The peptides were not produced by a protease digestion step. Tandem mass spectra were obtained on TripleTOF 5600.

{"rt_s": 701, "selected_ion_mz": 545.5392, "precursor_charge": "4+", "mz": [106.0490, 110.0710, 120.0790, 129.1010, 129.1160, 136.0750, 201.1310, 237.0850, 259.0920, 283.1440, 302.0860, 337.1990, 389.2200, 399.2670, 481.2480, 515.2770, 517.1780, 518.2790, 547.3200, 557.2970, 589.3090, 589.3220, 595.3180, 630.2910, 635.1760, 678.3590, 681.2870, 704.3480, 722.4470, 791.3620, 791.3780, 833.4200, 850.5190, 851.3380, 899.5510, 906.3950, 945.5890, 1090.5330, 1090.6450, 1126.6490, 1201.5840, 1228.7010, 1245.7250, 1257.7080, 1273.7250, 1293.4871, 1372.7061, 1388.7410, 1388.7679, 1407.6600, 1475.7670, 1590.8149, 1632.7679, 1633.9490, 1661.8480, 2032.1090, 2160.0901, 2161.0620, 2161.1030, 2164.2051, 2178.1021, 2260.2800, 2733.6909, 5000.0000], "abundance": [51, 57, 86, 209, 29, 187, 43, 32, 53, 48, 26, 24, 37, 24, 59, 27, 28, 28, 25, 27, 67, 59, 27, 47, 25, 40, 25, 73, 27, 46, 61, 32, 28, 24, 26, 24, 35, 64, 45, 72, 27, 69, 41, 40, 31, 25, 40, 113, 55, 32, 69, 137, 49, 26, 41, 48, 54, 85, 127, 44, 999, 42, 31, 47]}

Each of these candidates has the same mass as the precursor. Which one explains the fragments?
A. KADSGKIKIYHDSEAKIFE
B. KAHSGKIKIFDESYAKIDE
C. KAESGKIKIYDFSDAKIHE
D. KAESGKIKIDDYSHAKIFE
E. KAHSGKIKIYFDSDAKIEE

E, that is, KAHSGKIKIYFDSDAKIEE. Looking at matched b and y ions, we get 1 for A, 4 for B, 1 for C, 1 for D and 13 for E.

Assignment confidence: very high
Fragment annotation:
imm. H: 110.0710
imm. F: 120.0790
imm. Y: 136.0750
y2-H2O: 259.0920
b3: 337.1990
b5: 481.2480
y4: 518.2790
y5: 589.3220
y6: 704.3480
y7: 791.3780
b8: 850.5190
y8: 906.3950
b9-H2O: 945.5890
b10: 1126.6490
b11: 1273.7250
b12: 1388.7679
b13: 1475.7670
b14: 1590.8149
b15: 1661.8480
b18: 2032.1090